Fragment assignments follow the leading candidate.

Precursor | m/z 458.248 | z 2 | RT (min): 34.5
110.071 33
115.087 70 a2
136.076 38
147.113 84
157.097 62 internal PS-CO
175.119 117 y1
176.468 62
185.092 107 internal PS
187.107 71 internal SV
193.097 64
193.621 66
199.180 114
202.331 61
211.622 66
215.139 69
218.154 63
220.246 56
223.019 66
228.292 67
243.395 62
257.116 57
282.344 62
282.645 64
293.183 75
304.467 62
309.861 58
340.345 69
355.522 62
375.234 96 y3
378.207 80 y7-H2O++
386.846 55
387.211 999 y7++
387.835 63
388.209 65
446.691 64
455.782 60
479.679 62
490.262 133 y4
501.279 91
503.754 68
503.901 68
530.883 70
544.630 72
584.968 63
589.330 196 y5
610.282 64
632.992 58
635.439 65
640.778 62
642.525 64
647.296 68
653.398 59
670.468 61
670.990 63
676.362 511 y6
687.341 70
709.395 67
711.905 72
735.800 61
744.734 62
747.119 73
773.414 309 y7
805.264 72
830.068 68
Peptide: AAPSVDVTR - 0.99
Modified residues: none; Formula: C38H66N12O14; Calculated mass: 914.4821 Da; Cleavages seen: 6 of 8; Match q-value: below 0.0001; Protein: Uncharacterized protein (CHLRE_02g095071v5, A0A2K3E1M2); Neutral mass: 914.481 Da; Order not fixed by the main ion series: V7-T8

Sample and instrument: Species: Chlamydomonas reinhardtii. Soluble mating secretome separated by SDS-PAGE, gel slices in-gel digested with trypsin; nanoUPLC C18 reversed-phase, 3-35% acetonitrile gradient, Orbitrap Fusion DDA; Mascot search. Experimental condition: material: soluble secretome of mating gametes; extract: SDS-PAGE gel slice, tryptic digest. Protease: trypsin. Instrument: Orbitrap Fusion.